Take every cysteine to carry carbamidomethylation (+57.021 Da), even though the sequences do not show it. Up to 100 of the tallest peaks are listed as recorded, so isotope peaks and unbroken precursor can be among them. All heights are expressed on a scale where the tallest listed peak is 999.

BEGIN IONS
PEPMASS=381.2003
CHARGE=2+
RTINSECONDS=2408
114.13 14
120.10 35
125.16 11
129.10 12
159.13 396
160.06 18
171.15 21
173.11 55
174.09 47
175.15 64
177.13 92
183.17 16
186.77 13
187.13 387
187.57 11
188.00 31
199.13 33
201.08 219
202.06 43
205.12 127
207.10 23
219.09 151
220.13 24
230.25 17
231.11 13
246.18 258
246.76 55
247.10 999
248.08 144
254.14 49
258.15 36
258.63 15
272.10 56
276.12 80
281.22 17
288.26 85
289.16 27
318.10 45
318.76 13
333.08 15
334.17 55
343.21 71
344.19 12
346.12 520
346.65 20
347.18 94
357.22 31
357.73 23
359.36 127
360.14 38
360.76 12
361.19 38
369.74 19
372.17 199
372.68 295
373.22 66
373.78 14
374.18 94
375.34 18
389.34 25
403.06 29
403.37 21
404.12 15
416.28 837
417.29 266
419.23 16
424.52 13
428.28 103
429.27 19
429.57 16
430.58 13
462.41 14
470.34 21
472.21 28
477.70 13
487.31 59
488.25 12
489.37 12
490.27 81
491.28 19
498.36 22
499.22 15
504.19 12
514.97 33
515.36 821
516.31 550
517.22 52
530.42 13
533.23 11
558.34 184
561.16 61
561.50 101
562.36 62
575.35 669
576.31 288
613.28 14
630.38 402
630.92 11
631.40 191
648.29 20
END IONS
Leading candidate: MDVGIAR
Chance of being right: 0.99
Modifications: none
Explained intensity: 44%
Peak annotations: 247.10 [b2]; 416.28 [y4]; 515.36 [y5]; 346.12 [b3]; 630.38 [y6]; 417.29 [y4 13C]; 246.18 [y2]; 372.17 [precursor-H2O++]; 219.09 [a2]; 359.36 [y3]; 175.15 [y1]; 318.10 [a3]

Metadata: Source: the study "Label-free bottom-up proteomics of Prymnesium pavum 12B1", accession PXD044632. The biological material was derived from Prymnesium parvum. Sample details: strain: 12B1; material: lyophilized cell pellet; extract: tryptic peptides (urea/SDS lysate). The protease here was trypsin. MS2 spectra: CID, acquired on Orbitrap Fusion. Fragment masses are of low resolution, good to about 0.5 m/z.